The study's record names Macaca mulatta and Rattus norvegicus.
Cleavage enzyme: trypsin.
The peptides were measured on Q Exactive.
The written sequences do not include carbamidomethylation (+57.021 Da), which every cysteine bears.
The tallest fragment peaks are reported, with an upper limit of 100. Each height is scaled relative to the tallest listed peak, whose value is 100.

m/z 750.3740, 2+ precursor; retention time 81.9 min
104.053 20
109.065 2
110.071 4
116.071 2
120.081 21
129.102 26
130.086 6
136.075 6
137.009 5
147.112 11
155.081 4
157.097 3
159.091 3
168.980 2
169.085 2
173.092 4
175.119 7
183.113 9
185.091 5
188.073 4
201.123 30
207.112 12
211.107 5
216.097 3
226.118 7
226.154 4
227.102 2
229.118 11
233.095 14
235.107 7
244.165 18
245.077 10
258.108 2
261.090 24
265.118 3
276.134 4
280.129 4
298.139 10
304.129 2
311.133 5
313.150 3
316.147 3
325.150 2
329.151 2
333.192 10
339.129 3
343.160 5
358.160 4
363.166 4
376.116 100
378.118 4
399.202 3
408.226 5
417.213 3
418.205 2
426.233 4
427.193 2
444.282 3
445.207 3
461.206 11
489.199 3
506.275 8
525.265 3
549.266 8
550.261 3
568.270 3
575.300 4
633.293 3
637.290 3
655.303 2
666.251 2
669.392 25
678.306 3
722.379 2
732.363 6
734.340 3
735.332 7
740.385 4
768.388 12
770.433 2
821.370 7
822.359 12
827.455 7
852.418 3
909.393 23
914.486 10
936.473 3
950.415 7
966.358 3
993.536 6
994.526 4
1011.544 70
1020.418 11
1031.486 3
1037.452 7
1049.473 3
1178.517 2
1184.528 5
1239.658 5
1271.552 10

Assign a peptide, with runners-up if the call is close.
1. MEDLPSGTPQSLPK - 0.99

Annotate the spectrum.
104.053 -> imm M | 129.102 -> y1-H2O+ | 130.086 -> y1-NH3+ | 147.112 -> y1+ | 157.097 -> int. PS-CO | 183.113 -> int. SL-H2O | 185.091 -> int. PS | 201.123 -> int. SL | 216.097 -> int. QS | 226.118 -> int. PQ | 226.154 -> y2-H2O+ | 233.095 -> a2+ | 244.165 -> y2+ | 245.077 -> int. ED | 261.090 -> b2+ | 313.150 -> int. PQS | 343.160 -> int. PSGT | 358.160 -> int. EDL | 376.116 -> b3+ | 426.233 -> int. PQSL | 444.282 -> y4+ | 461.206 -> a4+ | 489.199 -> b4+ | 506.275 -> y10++ | 568.270 -> int. PSGTPQ | 669.392 -> y6+ | 770.433 -> y7+ | 827.455 -> y8+ | 914.486 -> y9+ | 993.536 -> y10-H2O+ | 994.526 -> y10-NH3+ | 1011.544 -> y10+ | 1239.658 -> y12+
Likely also present: EVSFQSSGESEWK [z=2] - 229.118 -> b2+ | 316.147 -> b3+ | 333.192 -> y2+ | 549.266 -> y4+ | 678.306 -> b6+ | 735.332 -> y6+ | 822.359 -> b8+ | 909.393 -> y8+ | 1037.452 -> y9+ | 1271.552 -> y11+